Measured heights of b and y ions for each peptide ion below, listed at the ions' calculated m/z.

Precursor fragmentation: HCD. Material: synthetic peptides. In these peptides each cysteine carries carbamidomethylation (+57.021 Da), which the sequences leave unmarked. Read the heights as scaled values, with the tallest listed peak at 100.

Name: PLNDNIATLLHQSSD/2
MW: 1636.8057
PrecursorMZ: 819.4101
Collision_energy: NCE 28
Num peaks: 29
134.045 4 y(1)
211.144 100 b(2)
221.077 21 y(2)
308.109 2 y(3)
325.187 26 b(3)
436.167 21 y(4)
440.214 43 b(4)
554.257 25 b(5)
573.226 74 y(5)
601.830 15 b(11)^2
665.859 49 b(12)^2
667.341 45 b(6)
686.310 32 y(6)
709.375 46 b(13)^2
714.342 6 y(13)^2
738.378 17 b(7)
752.891 19 b(14)^2
770.884 3 y(14)^2
799.394 27 y(7)
839.426 10 b(8)
900.442 39 y(8)
952.510 11 b(9)
971.479 89 y(9)
1084.563 21 y(10)
1198.606 21 y(11)
1202.653 14 b(11)
1313.633 12 y(12)
1427.676 48 y(13)
1540.760 5 y(14)

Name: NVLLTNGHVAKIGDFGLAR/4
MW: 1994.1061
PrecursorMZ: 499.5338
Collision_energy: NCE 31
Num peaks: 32
175.119 19 y(1)
214.119 42 b(2)
246.156 3 y(2)
282.169 2 y(5)^2
327.203 11 b(3)
359.240 2 y(3)
416.262 26 y(4)
424.735 2 y(8)^2
428.579 11 y(12)^3
447.586 7 y(13)^3
478.268 2 b(14)^3
485.600 12 y(14)^3
488.782 7 y(9)^2
519.283 53 y(15)^3
524.301 15 y(10)^2
556.978 50 y(16)^3
563.330 58 y(5)
573.835 14 y(11)^2
574.333 11 b(11)^2
594.672 16 y(17)^3
642.365 18 y(12)^2
670.875 24 y(13)^2
678.357 16 y(6)
727.897 29 y(14)^2
735.378 73 y(7)
778.421 100 y(15)^2
834.963 26 y(16)^2
848.462 32 y(8)
849.458 14 b(8)
976.557 14 y(9)
1047.595 25 y(10)
1146.663 11 y(11)

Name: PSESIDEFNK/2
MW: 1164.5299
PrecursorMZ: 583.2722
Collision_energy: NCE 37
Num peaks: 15
147.113 47 y(1)
185.092 92 b(2)
261.156 100 y(2)
314.135 33 b(3)
401.167 41 b(4)
408.224 86 y(3)
537.267 57 y(4)
629.278 21 b(6)
652.294 59 y(5)
758.320 8 b(7)
765.378 22 y(6)
852.410 54 y(7)
905.389 2 b(8)
981.452 30 y(8)
1068.484 87 y(9)

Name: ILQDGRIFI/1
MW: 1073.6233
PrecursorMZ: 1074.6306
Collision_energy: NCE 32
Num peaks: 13
227.175 3 b(2)
279.170 3 y(2)
355.234 5 b(3)
392.254 1 y(3)
470.261 4 b(4)
548.355 3 y(4)
605.377 100 y(5)
683.383 22 b(6)
720.404 4 y(6)
796.468 3 b(7)
848.462 3 y(7)
943.536 8 b(8)
961.547 69 y(8)

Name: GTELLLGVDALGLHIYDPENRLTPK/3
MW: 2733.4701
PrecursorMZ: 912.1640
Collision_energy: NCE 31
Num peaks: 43
147.113 2 y(1)
159.076 16 b(2)
244.166 18 y(2)
288.119 62 b(3)
345.213 4 y(3)
364.724 1 y(6)^2
401.203 69 b(4)
458.297 1 y(4)
477.772 10 y(8)^2
514.287 48 b(5)
535.285 1 y(9)^2
614.398 1 y(5)
616.817 1 y(10)^2
627.371 14 b(6)
673.359 1 y(11)^2
684.393 4 b(7)
728.441 7 y(6)
741.889 9 y(12)^2
783.461 2 b(8)
798.431 4 y(13)^2
826.941 12 y(14)^2
857.484 1 y(7)
883.483 10 y(15)^2
919.002 18 y(16)^2
939.504 1 b(18)^2
954.537 70 y(8)
969.525 1 b(10)
976.515 25 y(17)^2
1026.050 16 y(18)^2
1054.560 100 y(19)^2
1069.564 7 y(9)
1111.102 67 y(20)^2
1167.644 24 y(21)^2
1195.639 1 b(22)^2
1224.187 5 y(22)^2
1232.627 13 y(10)
1288.708 2 y(23)^2
1345.711 7 y(11)
1482.770 8 y(12)
1595.854 1 y(13)
1652.875 3 y(14)
1765.960 1 y(15)
1780.948 1 b(17)

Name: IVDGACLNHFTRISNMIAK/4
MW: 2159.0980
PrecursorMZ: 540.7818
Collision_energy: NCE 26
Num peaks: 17
147.113 4 y(1)
213.160 12 b(2)
218.150 3 y(2)
568.961 4 y(14)^3
590.829 3 y(10)^2
592.640 3 y(15)^3
611.647 14 y(16)^3
649.989 100 y(17)^3
659.358 3 y(11)^2
663.349 1 y(6)
683.012 26 y(18)^3
716.380 6 y(12)^2
772.922 4 y(13)^2
852.937 7 y(14)^2
888.456 2 y(15)^2
916.967 3 y(16)^2
974.480 2 y(17)^2

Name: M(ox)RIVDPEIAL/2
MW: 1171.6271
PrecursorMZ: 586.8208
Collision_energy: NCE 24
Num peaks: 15
132.102 8 y(1)
203.139 40 y(2)
316.223 5 y(3)
364.692 2 b(6)^2
429.213 21 b(7)^2
485.755 56 b(8)^2
516.296 4 b(4)
521.273 41 b(9)^2
542.318 4 y(5)
631.323 17 b(5)
657.345 1 y(6)
728.376 2 b(6)
857.419 100 b(7)
970.503 55 b(8)
1041.540 11 b(9)

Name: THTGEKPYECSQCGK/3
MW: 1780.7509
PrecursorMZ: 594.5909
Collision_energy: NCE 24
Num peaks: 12
239.114 35 b(2)
340.162 5 b(3)
522.243 2 b(9)^2
564.726 8 y(9)^2
579.255 3 y(5)
628.774 3 y(10)^2
654.321 3 b(6)
721.806 20 y(12)^2
739.286 6 y(6)
772.329 100 y(13)^2
789.819 3 b(13)^2
1128.445 8 y(9)

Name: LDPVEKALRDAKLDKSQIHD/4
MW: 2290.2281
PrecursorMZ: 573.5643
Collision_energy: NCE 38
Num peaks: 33
134.045 15 y(1)
229.118 45 b(2)
243.129 3 y(6)^3
271.104 100 y(2)
326.171 16 b(3)
364.190 6 y(6)^2
384.188 12 y(3)
421.704 5 y(7)^2
446.258 6 b(12)^3
478.246 6 y(8)^2
511.803 2 b(9)^2
537.293 3 y(14)^3
542.293 3 y(9)^2
569.317 8 b(10)^2
577.812 10 y(10)^2
579.992 12 y(15)^3
599.278 23 y(5)
623.006 28 y(16)^3
656.029 29 y(17)^3
668.883 13 b(12)^2
682.377 6 b(6)
688.380 36 y(18)^3
725.425 3 b(13)^2
726.722 5 y(19)^3
727.373 18 y(6)
769.918 3 y(13)^2
805.436 14 y(14)^2
842.400 12 y(7)
869.484 9 y(15)^2
934.005 22 y(16)^2
955.484 8 y(8)
983.539 7 y(17)^2
1154.616 2 y(10)

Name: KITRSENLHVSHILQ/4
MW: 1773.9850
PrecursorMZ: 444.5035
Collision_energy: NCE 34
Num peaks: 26
147.076 100 y(1)
242.186 1 b(2)
260.160 24 y(2)
360.537 1 b(9)^3
415.230 3 b(7)^2
422.570 2 b(11)^3
468.257 11 b(12)^3
471.772 6 b(8)^2
505.951 1 b(13)^3
510.303 1 y(4)
540.301 44 b(9)^2
543.646 1 b(14)^3
549.637 2 y(14)^3
589.836 34 b(10)^2
597.336 2 y(5)
633.352 43 b(11)^2
638.836 2 y(11)^2
696.404 2 y(6)
701.881 28 b(12)^2
715.410 1 b(6)
758.423 2 b(13)^2
829.453 5 b(7)
942.537 8 b(8)
1079.596 4 b(9)
1178.664 4 b(10)
1265.696 3 b(11)

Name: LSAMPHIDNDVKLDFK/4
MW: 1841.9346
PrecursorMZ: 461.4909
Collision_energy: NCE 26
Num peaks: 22
147.113 16 y(1)
201.123 26 b(2)
294.181 80 y(2)
325.697 3 y(5)^2
375.231 34 y(6)^2
409.208 3 y(3)
433.215 8 b(8)^2
448.570 3 y(11)^3
480.921 60 y(12)^3
489.766 6 y(8)^2
517.261 2 b(14)^3
522.292 14 y(4)
524.601 18 y(13)^3
548.280 12 y(14)^3
577.291 63 y(15)^3
603.822 12 y(10)^2
650.387 14 y(5)
672.351 21 y(11)^2
720.878 100 y(12)^2
786.398 8 y(13)^2
1093.552 3 y(9)
1206.636 4 y(10)

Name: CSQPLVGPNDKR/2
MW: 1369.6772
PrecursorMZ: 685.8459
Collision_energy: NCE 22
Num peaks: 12
248.070 1 b(2)
303.214 2 y(2)
376.129 1 b(3)
498.285 1 y(9)^2
562.315 1 y(10)^2
586.265 1 b(5)
629.337 1 y(5)
686.358 100 y(6)
785.426 1 y(7)
898.510 1 y(8)
995.563 4 y(9)
1068.478 1 b(10)

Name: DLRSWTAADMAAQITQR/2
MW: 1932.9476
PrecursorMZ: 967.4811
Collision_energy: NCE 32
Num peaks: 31
175.119 15 y(1)
229.118 3 b(2)
303.178 3 y(2)
385.219 9 b(3)
404.225 4 y(3)
472.251 2 b(4)
508.743 1 b(9)^2
517.309 2 y(4)
574.264 1 b(10)^2
609.782 2 b(11)^2
645.368 2 y(5)
658.331 2 b(5)
716.405 3 y(6)
759.378 1 b(6)
787.442 3 y(7)
830.416 1 b(7)
853.426 4 y(15)^2
901.453 11 b(8)
909.968 100 y(16)^2
918.483 34 y(8)
1016.480 26 b(9)
1033.510 5 y(9)
1104.547 5 y(10)
1147.520 2 b(10)
1175.584 5 y(11)
1218.557 2 b(11)
1276.631 5 y(12)
1289.594 2 b(12)
1417.653 2 b(13)
1462.711 3 y(13)
1549.743 4 y(14)

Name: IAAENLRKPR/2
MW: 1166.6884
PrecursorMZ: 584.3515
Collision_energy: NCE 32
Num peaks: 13
175.119 98 y(1)
185.128 35 b(2)
256.166 14 b(3)
272.172 52 y(2)
392.251 100 y(6)^2
400.267 42 y(3)
492.291 32 y(8)^2
499.251 10 b(5)
527.809 50 y(9)^2
768.436 26 b(7)
896.531 39 b(8)
983.574 11 y(8)
993.584 27 b(9)